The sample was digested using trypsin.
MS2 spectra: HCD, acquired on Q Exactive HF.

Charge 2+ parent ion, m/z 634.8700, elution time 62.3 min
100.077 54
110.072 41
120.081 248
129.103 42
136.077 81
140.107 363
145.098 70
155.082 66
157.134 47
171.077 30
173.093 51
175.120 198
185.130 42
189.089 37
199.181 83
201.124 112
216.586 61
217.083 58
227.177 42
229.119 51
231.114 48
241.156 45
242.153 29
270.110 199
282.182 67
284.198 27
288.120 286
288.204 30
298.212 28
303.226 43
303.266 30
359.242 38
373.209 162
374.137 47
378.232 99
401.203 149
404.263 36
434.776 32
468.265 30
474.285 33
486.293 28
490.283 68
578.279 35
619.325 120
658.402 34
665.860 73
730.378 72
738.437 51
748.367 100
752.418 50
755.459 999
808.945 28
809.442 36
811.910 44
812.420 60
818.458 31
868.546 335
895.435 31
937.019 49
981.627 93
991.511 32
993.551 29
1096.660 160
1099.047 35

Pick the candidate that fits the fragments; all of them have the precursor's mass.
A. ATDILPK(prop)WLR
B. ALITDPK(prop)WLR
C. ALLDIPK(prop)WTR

Answer: A (ATDILPK(prop)WLR). Matched b and y ions per candidate: 13 for A, 8 for B and 3 for C.

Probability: 0.90
Annotation:
a2	145.098
b2-H2O	155.082
b2	173.093
y1	175.120
TD-CO internal	189.089
IL-CO internal	199.181
DI-CO internal	201.124
TD internal	217.083
IL internal	227.177
DI internal	229.119
b3-H2O	270.110
PK(prop) internal	282.182
b3	288.120
y2	288.204
a4	373.209
y5 2+	378.232
b4	401.203
y6 2+	434.776
PK(prop)W internal	468.265
y3	474.285
y4	658.402
y5-NH3	738.437
y5	755.459
y6	868.546
y7	981.627
y8	1096.660